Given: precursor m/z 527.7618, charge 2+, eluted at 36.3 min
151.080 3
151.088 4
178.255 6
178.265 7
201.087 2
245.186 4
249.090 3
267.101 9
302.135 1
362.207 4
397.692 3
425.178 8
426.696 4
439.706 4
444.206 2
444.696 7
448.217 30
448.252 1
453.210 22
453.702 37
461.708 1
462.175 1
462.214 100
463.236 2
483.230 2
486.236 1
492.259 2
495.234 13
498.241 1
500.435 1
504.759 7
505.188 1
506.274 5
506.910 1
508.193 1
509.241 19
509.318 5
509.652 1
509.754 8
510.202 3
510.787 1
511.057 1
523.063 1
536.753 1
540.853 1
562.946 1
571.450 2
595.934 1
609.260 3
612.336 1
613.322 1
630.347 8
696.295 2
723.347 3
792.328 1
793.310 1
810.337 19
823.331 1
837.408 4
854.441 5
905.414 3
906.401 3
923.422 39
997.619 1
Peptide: AESHPSSNLL 99%
Modifications: none | Explained intensity: 60% | Bond coverage: 6 of 9 | From protein: AP-1 complex subunit beta-1 (AP1B1, Q10567) | Residues: 188-197 | Measured neutral mass: 1053.509 Da
Labelled peaks: 201.087 (b(2)+); 245.186 (y(2)+); 425.178 (b(4)+); 453.210 (b(9)-H2O++); 453.702 (b(9)-NH3++); 462.214 (b(9)++); 609.260 (b(6)+); 612.336 (y(6)-H2O+); 613.322 (y(6)-NH3+); 630.347 (y(6)+); 696.295 (b(7)+); 792.328 (b(8)-H2O+); 793.310 (b(8)-NH3+); 810.337 (b(8)+); 837.408 (y(8)-NH3+); 854.441 (y(8)+); 905.414 (b(9)-H2O+); 906.401 (b(9)-NH3+); 923.422 (b(9)+)

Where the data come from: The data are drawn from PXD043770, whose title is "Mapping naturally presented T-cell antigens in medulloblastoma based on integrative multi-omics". The biological source of the sample is Homo sapiens. Experimental condition: material: brain tumor tissue; clinical group: medulloblastoma; extract: HLA class I immunoprecipitation (W6/32). The experiment did not involve protease digestion of the sample. Spectra from Orbitrap Fusion Lumos, fragmentation method CID.